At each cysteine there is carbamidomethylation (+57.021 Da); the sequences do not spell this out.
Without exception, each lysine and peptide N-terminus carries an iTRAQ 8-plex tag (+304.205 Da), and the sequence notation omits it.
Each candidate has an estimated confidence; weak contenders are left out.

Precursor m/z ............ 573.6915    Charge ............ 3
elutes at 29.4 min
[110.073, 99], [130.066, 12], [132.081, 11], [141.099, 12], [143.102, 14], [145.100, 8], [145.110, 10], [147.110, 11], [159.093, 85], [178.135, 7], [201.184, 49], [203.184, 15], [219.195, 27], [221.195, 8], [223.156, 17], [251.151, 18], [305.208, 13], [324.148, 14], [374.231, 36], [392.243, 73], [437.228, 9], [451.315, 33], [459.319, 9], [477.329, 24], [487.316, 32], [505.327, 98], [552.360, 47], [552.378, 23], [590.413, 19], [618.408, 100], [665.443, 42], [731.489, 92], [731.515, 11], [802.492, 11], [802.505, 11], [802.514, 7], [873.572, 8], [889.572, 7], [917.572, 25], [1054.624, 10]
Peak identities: 451.315 [y1], 552.360 [y2], 665.443 [y3], 802.505 [y4], 392.243 [b1], 505.327 [b2], 618.408 [b3], 731.489 [b4], 917.572 [b5], 1054.624 [b6], 487.316 [b2-H2O], 477.329 [a2], 590.413 [a3], 889.572 [a5], 437.228 [int(LWH)], 110.073 [H immonium], 159.093 [W immonium], 305.208 [whole tag]
Best candidate: SIILWHLTK
Confidence: high
Modified residues: only the fixed ones | Theoretical neutral mass: 1718.0704 Da | Matched intensity: 71% | Bond coverage: 8 of 8 | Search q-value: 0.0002 | Source protein: Uncharacterized protein (Ahy_B05g075272, A0A444Z0X7) | Species: Arachis hypogaea | Neutral mass: 1718.053 Da | Stretches of unproven order: none

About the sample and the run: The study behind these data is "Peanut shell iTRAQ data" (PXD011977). The sample analysed here came from Arachis hypogaea. Sample conditions: run type: fraction series; material: shell; extract: high-pH reversed-phase peptide fraction; itraq channels: mixed treatment conditions. Digestion: trypsin. MS instrument: TripleTOF 5600.